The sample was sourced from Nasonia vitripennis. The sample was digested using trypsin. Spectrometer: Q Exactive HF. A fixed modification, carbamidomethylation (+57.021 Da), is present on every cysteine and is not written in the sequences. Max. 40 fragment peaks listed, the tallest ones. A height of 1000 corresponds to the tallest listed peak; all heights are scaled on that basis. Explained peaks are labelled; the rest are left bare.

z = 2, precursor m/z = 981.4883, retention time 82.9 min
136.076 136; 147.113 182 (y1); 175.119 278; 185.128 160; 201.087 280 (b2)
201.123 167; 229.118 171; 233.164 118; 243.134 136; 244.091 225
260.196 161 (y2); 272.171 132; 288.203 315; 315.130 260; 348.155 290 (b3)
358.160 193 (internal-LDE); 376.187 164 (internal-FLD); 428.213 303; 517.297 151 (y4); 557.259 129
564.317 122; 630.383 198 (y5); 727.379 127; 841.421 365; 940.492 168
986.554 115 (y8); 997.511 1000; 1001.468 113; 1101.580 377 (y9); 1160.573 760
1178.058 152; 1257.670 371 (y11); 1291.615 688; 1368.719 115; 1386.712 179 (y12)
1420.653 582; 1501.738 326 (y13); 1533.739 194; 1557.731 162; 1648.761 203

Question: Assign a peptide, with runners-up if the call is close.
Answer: EAFLDEGVDEQVLQELK - 0.99
Likely co-fragmented peptide: IAQDLEMYGVNYFEIR (2+, m/z 980.98): y1 175.119, b2 185.128, y2 288.203, b4 428.213, y4 564.317, y5 727.379, y6 841.421, y7 940.492, y8 997.511, y9 1160.573, y10 1291.615, y11 1420.653, y12 1533.739, y13 1648.761